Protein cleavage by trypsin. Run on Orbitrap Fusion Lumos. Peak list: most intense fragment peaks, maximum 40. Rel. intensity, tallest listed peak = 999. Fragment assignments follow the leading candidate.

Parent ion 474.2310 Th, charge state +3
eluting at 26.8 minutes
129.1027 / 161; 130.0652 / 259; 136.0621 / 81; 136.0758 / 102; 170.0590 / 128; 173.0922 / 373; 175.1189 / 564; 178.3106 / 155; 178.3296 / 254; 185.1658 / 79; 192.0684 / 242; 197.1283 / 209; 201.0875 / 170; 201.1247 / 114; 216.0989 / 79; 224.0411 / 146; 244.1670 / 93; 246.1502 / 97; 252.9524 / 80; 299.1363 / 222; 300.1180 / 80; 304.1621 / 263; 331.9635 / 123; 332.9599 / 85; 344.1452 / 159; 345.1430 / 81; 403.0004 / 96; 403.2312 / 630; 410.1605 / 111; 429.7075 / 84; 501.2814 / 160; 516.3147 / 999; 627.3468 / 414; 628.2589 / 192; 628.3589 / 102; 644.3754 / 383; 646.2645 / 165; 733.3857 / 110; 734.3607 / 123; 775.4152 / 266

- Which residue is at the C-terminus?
  The residue is arginine (R).

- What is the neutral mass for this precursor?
  The value is 1419.671 Da, the product of (m/z − 1.00728) and 3.

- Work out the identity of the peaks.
  y1 at 175.12 | y2 at 304.16 | y3 at 403.23 | y4 at 516.31 | y5 at 644.38 | y6 at 775.42 | b2 at 201.09 | b6 at 646.26 | y5-NH3 at 627.35 | b6-H2O at 628.26 | a2 at 173.09 | SQ internal at 216.10

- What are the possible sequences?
  AEETSQMQLVER
Estimated probability: 0.99
Alternatives: none in contention

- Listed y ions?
  y1, y2, y3, y4, y5 and y6.

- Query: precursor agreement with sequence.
  +3.4 ppm, based on a calculated m/z of 474.2294.